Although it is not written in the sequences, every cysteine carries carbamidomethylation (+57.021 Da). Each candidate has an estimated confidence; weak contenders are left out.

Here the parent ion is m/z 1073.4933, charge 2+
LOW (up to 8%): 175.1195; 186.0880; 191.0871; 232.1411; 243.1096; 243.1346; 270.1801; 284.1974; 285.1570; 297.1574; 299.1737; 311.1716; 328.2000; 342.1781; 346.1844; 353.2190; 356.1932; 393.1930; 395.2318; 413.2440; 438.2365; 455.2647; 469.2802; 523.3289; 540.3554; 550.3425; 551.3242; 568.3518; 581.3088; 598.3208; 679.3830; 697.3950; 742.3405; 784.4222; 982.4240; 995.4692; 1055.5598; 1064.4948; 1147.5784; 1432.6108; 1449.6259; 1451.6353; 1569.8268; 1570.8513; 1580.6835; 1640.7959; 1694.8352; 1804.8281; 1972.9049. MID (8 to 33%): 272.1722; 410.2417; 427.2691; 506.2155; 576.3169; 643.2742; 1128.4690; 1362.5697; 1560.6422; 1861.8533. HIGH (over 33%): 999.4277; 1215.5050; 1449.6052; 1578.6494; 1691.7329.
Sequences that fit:
1. VGQGLLESFSEPCVHCNGR, 0.99
Modifications: only the fixed ones
Elemental formula: C89H140N28O30S2
Theoretical neutral mass: 2144.9732 Da
Mass error: -0.5 ppm
Explained intensity: 83%
Bond coverage: 15 of 18
Protein: Ribonuclease E (rne, A0ABY3Z6B9)
Residues the ladder does not order: V1-Q3, P12-C13
Peak assignments: y1+ at 175.12, y2+ at 232.14, y3+ at 346.18, y4+ at 506.22, y5+ at 643.27, y6+ at 742.34, y8+ at 999.43, y9+ at 1128.47, y10+ at 1215.51, y11+ at 1362.57, y12+ at 1449.61, y13+ at 1578.65, y14+ at 1691.73, y15+ at 1804.83, y16+ at 1861.85, b3+ at 285.16, b4+ at 342.18, b5+ at 455.26, b6+ at 568.35, b7+ at 697.40, b8+ at 784.42, y13-H2O+ at 1560.64, b5-NH3+ at 438.24, b6-H2O+ at 550.34, b6-NH3+ at 551.32, b7-H2O+ at 679.38, a5+ at 427.27, a6+ at 540.36, prec-H2O++ at 1064.49, int. GQ at 186.09, int. GQG at 243.11, int. LE at 243.13, int. GLL at 284.20, int. QGL at 299.17, int. GQGL at 356.19, int. GLLE at 413.24

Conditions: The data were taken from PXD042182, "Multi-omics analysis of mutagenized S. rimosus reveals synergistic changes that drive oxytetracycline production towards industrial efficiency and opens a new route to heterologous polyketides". Organism: Streptomyces rimosus subsp. rimosus. Proteins were cut into peptides with trypsin. The mass spectrometer used for acquisition was Q Exactive HF. Where isotope peaks gave a fragment's charge, it was converted to its singly charged m/z.